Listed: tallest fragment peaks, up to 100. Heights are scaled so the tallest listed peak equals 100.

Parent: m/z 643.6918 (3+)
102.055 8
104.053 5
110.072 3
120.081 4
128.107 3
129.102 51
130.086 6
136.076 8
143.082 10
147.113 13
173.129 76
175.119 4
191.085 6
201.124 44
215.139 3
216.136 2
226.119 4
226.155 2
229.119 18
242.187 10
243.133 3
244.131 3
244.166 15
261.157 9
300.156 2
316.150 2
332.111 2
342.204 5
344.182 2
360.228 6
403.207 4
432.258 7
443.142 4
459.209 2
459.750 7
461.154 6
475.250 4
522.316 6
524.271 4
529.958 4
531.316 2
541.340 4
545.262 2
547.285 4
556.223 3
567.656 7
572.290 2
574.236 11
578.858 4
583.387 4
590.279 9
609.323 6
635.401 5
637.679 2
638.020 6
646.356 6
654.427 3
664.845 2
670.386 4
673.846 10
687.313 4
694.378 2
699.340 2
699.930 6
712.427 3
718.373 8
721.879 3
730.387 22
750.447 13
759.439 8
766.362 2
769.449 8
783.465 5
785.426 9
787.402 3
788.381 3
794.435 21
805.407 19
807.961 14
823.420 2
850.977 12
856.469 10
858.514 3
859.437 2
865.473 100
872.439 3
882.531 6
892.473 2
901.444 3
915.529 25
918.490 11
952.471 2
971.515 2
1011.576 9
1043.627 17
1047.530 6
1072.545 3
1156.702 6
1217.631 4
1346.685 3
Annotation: 102.055 -> Imm-E, 129.102 -> y(1)-H2O, 130.086 -> y(1)-NH3, 147.113 -> y(1), 201.124 -> a(2), 229.119 -> b(2), 244.131 -> y(2)-NH3, 261.157 -> y(2), 300.156 -> int IEG, 342.204 -> b(3), 360.228 -> y(3), 403.207 -> y(7)++, 459.750 -> y(8)++, 475.250 -> y(4), 524.271 -> y(9)++, 529.958 -> y(14)+++, 567.656 -> y(15)+++, 583.387 -> b(5), 590.279 -> y(5), 609.323 -> y(11)++, 638.020 -> precursor-NH3+++, 664.845 -> y(12)-H2O++, 673.846 -> y(12)++, 712.427 -> b(6), 718.373 -> y(6), 721.879 -> y(13)-NH3++, 730.387 -> y(13)++, 769.449 -> b(7), 785.426 -> b(14)++, 787.402 -> y(7)-H2O, 788.381 -> y(7)-NH3, 794.435 -> y(14)++, 805.407 -> y(7), 850.977 -> y(15)++, 882.531 -> b(8), 918.490 -> y(8), 1011.576 -> b(9), 1047.530 -> y(9), 1217.631 -> y(11), 1346.685 -> y(12)
Interpretation: DILKIEGLELSKDDVNK
Confidence in the match: 99%
Modifications: none; Monoisotopic mass: 1928.0466 Da; Mass error: +3.6 ppm; Share of listed intensity explained: 44%; Backbone bonds with an ion: 15 of 16; Neutral mass: 1928.054 Da; Residues the ladder does not order: D1-I2

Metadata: Organisms in this study: Nitratidesulfovibrio vulgaris str. Hildenborough and Methanococcus maripaludis S2. Conditions of this sample: treatment: monoculture; material: whole cells; medium: CCMA medium, anaerobic, 37 °C; time: stationary phase. The protein sample was treated with trypsin for digestion. Fragmentation: HCD; instrument: Orbitrap Exploris 480.